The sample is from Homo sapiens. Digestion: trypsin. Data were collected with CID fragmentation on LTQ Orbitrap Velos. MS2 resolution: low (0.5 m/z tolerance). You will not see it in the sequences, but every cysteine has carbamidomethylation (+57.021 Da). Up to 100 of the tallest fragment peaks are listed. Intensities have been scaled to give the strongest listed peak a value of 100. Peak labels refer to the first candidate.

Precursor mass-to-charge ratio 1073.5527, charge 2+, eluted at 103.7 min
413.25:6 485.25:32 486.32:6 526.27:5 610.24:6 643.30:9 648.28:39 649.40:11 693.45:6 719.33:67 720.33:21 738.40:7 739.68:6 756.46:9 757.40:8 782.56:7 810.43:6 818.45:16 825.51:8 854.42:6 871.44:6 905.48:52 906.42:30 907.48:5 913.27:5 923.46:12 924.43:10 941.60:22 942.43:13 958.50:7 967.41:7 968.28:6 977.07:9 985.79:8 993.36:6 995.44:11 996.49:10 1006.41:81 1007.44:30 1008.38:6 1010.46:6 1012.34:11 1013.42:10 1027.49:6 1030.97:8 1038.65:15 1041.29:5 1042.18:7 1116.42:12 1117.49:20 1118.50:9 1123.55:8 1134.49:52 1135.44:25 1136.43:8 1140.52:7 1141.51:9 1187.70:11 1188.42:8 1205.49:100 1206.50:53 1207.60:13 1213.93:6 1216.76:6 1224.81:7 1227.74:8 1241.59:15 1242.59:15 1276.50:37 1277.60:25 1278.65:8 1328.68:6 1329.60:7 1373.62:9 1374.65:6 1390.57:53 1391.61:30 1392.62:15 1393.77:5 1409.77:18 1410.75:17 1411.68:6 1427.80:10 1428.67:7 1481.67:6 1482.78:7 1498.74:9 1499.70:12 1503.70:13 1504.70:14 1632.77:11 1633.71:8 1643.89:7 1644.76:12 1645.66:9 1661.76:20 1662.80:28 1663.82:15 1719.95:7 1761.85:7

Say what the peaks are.
y4 485.25, y5 +Y 648.28, y6 +A 719.33, y7 +V 818.45, y8 +S 905.48, y9 +T 1006.41, y10 +Q 1134.49, y11 +A 1205.49, y12 +A 1276.50, y13 +N 1390.57, y14 +L 1503.70, y15 +E 1632.77, y16 +E 1761.85, y18^2 +TA 967.41, b6 643.30, b7 +L 756.46, b9 +NA 941.60, b10 +A 1012.34, b11 +Q 1140.52, b12 +T 1241.59, b13 +S 1328.68, b14 +V 1427.80, b15 +A 1498.74, b16 +Y 1661.76, y10-H2O 1116.42, y10-NH3 1117.49, y13-NH3 1373.62, b7-H2O 738.40, b9-H2O 923.46, b10-NH3 995.44, b11-NH3 1123.55, b14-H2O 1409.77, b15-NH3 1481.67, b16-H2O 1643.89, b16-NH3 1644.76, y5 isotope 649.40, y6 isotope 720.33, y8 isotope 906.42, b9 isotope 942.43, y9 isotope 1007.44, y10-NH3 isotope 1118.50, y10 isotope 1135.44, y11 isotope 1206.50, y12 isotope 1277.60, y13-NH3 isotope 1374.65, y13 isotope 1391.61, b14-H2O isotope 1410.75, b14 isotope 1428.67, b15-NH3 isotope 1482.78, y14 isotope 1504.70, y15 isotope 1633.71, b16-NH3 isotope 1645.66

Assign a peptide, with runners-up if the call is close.
VLTAEELNAAQTSVAYGCIK[Label:13C(6)15N(2)]
Confidence in the match: 0.99
Competing matches: nothing close

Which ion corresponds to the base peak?
That peak, m/z 1205.49, is y11: the last 11 residues (AQTSVAYGCIK), charge 1+.